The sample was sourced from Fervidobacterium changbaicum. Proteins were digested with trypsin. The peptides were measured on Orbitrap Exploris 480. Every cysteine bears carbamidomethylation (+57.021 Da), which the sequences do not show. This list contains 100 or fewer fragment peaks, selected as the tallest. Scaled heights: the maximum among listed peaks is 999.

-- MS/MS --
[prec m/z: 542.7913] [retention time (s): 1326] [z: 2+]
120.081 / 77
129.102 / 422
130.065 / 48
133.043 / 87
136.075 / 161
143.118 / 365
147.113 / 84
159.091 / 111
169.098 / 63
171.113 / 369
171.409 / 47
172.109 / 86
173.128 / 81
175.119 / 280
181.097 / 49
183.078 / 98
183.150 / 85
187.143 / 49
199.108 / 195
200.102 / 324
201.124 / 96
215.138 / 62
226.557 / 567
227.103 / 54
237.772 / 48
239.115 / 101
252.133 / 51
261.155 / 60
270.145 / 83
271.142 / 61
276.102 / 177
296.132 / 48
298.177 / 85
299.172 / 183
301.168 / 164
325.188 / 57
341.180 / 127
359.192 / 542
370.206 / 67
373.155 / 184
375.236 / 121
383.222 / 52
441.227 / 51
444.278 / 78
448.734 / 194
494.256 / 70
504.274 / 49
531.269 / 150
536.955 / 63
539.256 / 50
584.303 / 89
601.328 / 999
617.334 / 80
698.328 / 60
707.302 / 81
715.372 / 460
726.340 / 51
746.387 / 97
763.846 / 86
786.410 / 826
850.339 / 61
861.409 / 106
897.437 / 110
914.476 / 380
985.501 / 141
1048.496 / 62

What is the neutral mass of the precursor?
Using (m/z − 1.00728) × 2, the mass is 1083.568 Da.

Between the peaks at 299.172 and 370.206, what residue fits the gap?
Difference 71.034, in line with alanine (A) (residue mass 71.037).

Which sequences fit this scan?
VAQANPESIR (confidence 0.99)

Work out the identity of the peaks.
175.12 → y1
375.24 → y3
504.27 → y4
601.33 → y5
301.17 → y5(2+)
715.37 → y6
786.41 → y7
914.48 → y8
985.50 → y9
171.11 → b2
299.17 → b3
370.21 → b4
584.30 → y5-NH3
897.44 → y8-NH3
448.73 → y8-H2O(2+)
143.12 → a2
172.11 → int. AQ-CO
173.13 → int. SI-CO
199.11 → int. PE-CO
200.10 → int. AQ
201.12 → int. SI
227.10 → int. PE
271.14 → int. AQA